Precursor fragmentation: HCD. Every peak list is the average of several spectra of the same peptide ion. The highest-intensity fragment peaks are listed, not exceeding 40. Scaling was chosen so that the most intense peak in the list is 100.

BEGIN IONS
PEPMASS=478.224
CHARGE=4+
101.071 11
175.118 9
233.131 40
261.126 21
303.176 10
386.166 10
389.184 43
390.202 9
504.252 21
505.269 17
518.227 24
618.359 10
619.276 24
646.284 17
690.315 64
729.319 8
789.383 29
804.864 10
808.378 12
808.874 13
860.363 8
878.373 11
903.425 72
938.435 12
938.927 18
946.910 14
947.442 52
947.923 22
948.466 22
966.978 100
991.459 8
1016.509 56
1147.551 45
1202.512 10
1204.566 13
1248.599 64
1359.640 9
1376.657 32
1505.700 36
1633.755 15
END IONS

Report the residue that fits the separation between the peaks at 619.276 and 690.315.
It works out to 71.039, which fits alanine (A) (residue mass 71.037).

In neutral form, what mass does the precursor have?
With 1.00728 as the proton mass, (m/z − 1.00728) × 4 = 1908.867 Da.

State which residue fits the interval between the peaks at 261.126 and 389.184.
Subtraction gives 128.058, which matches the residue mass of glutamine (Q) (128.059).

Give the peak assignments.
101.071 → Imm-Q
175.118 → y1
233.131 → a2
261.126 → b2
303.176 → y3
386.166 → internal-QEQ
389.184 → b3
504.252 → y5
518.227 → b4
619.276 → y6
646.284 → b5
690.315 → y7
729.319 → b6-H2O
789.383 → y8
903.425 → y9
1016.509 → y10

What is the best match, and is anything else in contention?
{"M[Oxidation]IQEQTM[Oxidation]LNVADNSGAR": "99%"}

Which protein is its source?
Large ribosomal subunit protein uL14 (rplN, P0ADY3), residues 1 to 17.

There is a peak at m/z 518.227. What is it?
mz=518.227; ion=b4; description=the first 4 residues (MIQE), charge 1+

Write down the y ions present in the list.
y1, y3, y5, y6, y7, y8, y9 and y10.

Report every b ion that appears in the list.
b2, b3, b4 and b5.